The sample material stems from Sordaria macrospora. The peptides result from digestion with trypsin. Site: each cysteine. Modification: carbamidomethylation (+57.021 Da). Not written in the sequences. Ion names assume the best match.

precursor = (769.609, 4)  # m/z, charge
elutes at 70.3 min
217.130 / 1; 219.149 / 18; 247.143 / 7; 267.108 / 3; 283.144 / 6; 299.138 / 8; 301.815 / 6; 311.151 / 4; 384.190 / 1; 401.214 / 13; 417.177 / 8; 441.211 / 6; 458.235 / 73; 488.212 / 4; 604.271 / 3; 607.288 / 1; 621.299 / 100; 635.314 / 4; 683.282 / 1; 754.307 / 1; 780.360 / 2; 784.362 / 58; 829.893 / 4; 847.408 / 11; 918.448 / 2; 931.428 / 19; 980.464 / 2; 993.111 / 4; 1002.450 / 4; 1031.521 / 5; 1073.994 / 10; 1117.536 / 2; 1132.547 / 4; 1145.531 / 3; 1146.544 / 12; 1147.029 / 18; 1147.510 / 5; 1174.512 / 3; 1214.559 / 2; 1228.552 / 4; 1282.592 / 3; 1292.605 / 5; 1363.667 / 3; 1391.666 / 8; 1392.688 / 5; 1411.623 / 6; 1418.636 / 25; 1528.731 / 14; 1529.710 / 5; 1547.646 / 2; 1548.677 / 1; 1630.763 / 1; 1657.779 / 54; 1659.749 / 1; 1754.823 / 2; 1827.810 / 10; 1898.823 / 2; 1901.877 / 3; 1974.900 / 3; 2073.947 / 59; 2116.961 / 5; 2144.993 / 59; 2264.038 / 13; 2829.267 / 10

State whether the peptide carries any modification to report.
Negative.

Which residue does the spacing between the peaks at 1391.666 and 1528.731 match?
Difference 137.065, in line with histidine (H) (residue mass 137.059).

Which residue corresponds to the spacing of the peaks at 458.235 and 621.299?
The two peaks differ by 163.064; this matches tyrosine (Y), residue mass 163.063.

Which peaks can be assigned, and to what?
y3 = 401.214, y4 = 458.235, y5 = 621.299, y5^2 = 311.151, y6 = 784.362, y7 = 931.428, y10 = 1174.512, y12 = 1418.636, y24 = 2829.267, b2 = 247.143, b7 = 847.408, b8 = 918.448, b9 = 1031.521, b11 = 1292.605, b12 = 1391.666, b13 = 1528.731, b14 = 1657.779, b15 = 1754.823, b16 = 1901.877, b18 = 2073.947, b19 = 2144.993, b20^2 = 1146.544, y3-17 = 384.190, y4-17 = 441.211, y5-17 = 604.271, a2 = 219.149, internal HE = 267.108, internal PFGD = 417.177, internal PFGDA = 488.212

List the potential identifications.
VFMTRPDALTCVHEPFGDAFYYGPER
P(correct): 99%
Also possible: none found